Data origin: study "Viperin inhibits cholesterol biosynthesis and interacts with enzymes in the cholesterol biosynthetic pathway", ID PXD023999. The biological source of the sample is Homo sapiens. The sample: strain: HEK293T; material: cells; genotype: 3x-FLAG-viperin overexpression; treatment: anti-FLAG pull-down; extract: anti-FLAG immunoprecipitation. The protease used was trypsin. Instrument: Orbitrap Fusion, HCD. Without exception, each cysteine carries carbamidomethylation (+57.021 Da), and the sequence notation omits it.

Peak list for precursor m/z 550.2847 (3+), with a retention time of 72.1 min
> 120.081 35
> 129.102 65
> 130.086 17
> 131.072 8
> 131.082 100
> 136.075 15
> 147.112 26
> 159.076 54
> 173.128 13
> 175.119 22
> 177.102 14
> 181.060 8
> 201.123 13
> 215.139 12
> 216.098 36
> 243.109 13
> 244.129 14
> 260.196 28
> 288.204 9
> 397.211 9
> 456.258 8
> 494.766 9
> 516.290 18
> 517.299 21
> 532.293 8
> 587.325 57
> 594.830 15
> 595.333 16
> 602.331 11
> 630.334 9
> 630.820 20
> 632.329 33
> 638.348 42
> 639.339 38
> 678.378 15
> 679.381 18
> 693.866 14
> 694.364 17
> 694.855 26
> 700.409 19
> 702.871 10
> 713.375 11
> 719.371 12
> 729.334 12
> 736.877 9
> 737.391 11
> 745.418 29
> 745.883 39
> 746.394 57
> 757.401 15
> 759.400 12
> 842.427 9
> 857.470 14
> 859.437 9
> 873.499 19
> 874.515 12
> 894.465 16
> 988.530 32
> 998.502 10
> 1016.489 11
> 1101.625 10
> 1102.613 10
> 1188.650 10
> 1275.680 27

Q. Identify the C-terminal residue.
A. Lysine, written K.

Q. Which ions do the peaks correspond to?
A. 147.112 y1 +K, 260.196 y2 +L, 517.299 y4 +QE, 632.329 y5 +D, 745.418 y6 +L, 873.499 y7 +K, 988.530 y8 +D, 494.766 y8++, 1101.625 y9 +L, 1188.650 y10 +S, 594.830 y10++, 1275.680 y11 +S, 638.348 y11++, 745.883 y13++ +SQ, 159.076 b2 +SA, 129.102 y1-H2O, 130.086 y1-NH3, 693.866 y12-NH3++, 736.877 y13-H2O++, 131.082 a2, 173.128 internal-SL-CO, 201.123 internal-SL, 216.098 internal-SQ, 244.129 internal-DK, 595.333 y10++ iso1, 694.364 y12-NH3++ iso1

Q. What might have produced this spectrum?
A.
- SASQSSLDKLDQELK (0.99)